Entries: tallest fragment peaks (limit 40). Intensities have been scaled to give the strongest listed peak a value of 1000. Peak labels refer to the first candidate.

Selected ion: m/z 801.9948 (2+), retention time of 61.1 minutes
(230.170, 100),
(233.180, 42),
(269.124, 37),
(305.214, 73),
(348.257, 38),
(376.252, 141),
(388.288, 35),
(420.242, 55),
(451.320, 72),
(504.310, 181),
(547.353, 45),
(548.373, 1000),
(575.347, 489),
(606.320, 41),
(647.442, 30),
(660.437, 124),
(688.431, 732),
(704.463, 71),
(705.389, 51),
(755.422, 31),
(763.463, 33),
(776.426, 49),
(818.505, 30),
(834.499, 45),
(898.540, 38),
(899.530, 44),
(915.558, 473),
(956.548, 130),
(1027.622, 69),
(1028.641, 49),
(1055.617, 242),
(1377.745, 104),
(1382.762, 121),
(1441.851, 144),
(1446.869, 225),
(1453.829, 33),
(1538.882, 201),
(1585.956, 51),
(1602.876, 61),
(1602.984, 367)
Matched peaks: 269.124 = int(PNG); 305.214 = intact tag; 348.257 = a1; 376.252 = b1; 451.320 = y1; 504.310 = b2; 547.353 = a3; 548.373 = y2; 575.347 = b3; 647.442 = y3; 660.437 = a4; 688.431 = b4; 704.463 = y4; 818.505 = y5; 898.540 = y6-NH3; 899.530 = b6; 915.558 = y6; 956.548 = b7; 1027.622 = a8; 1028.641 = y7; 1055.617 = b8; 1602.984 = p
Proposed sequence: (+304.21)-AQALPNGVPK(+304.21)
ID confidence: 99%
Chemical formula: C60[13C]14H125N15[15N]4O19; Mass error: +0.0 ppm; Matched intensity: 76%; Protein: (E3-independent) E2 ubiquitin-conjugating enzyme (Ube2o, A0A8I6A0W6); Residues: 1155-1164; Precursor neutral mass: 1601.975 Da

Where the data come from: Origin (species): Rattus norvegicus. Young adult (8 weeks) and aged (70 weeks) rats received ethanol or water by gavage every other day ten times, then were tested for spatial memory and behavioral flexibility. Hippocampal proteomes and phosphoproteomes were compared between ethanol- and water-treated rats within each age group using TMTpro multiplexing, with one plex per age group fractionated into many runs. Sample conditions: material: hippocampus; time: young adult (8 weeks old at start); tmt mix: ethanol gavage and water gavage rats; fraction: 9. Proteins were proteolysed with trypsin. MS used: Q Exactive HF.